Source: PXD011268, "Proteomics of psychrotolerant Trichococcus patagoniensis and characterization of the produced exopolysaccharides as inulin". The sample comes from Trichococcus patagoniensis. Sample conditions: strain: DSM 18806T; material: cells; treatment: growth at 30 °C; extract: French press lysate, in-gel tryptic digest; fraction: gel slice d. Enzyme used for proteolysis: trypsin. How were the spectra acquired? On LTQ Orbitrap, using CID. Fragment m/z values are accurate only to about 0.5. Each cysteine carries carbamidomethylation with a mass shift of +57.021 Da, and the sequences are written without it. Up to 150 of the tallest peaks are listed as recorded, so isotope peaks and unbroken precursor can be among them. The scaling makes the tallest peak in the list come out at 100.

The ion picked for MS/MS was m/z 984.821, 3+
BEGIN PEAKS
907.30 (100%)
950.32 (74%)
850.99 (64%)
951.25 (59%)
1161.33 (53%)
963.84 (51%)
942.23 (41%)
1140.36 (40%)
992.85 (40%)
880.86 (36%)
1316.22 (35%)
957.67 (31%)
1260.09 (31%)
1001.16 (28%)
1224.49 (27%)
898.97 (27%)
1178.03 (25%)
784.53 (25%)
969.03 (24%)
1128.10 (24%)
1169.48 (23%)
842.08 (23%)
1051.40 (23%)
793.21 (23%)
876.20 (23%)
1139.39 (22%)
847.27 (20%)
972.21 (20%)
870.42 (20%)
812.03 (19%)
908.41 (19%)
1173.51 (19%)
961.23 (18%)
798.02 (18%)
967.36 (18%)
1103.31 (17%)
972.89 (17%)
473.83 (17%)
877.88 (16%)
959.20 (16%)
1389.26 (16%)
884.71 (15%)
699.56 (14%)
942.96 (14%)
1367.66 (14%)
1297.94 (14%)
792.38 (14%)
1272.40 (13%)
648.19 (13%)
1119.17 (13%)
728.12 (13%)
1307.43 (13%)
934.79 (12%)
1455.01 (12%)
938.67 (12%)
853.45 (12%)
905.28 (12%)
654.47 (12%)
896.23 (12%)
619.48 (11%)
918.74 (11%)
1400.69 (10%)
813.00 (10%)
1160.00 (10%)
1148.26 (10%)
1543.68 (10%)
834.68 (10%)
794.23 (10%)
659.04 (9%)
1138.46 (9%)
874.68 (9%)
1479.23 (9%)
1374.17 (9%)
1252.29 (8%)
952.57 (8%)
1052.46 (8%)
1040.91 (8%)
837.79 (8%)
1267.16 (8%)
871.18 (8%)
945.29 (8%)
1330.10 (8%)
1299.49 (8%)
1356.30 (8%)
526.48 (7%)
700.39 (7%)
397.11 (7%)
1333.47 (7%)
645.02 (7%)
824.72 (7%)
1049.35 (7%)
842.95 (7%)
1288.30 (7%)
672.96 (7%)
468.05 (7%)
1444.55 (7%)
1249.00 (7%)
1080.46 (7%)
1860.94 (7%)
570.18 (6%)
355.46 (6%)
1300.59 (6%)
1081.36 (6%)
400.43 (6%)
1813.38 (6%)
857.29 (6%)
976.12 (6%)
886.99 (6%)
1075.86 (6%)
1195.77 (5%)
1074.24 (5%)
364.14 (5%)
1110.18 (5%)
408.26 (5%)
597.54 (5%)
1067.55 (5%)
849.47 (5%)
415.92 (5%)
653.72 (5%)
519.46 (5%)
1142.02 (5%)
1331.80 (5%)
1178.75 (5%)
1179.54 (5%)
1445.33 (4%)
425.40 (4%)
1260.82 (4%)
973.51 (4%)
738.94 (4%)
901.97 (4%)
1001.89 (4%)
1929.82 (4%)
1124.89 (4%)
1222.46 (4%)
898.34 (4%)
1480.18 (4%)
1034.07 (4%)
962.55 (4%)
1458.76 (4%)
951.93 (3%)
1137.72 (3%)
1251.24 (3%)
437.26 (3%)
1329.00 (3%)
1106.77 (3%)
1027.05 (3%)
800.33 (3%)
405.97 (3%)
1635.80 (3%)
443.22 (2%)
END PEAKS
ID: FGDSVTTDHISPAGSIDISTPAGQYLSSK at M+1 - more likely than not, 75%; alternatively FGDSVTTDHISPAGSIDISTPAGQ(+0.98)YLSSK - less likely, 5%
Either deamidation, or the instrument picked a heavier isotope.
From protein: Aconitate hydratase (C8U37_101223, A0A2T5IRD3)
Species: Trichococcus patagoniensis
Peak annotations (top candidate): 853.45 = y8, 950.32 = y9, 1051.40 = y10, 1138.46 = y11, 1173.51 = y23++, 1374.17 = y27++, 850.99 = b17++, 907.30 = b18++, 1178.03 = b24++, 1260.09 = b25++, 1316.22 = b26++, 1367.66 = b14-H2O, 728.12 = b15-H2O++, 842.08 = b17-H2O++, 942.23 = b19-H2O++ or b9-H2O, 1052.46 = y10 M+1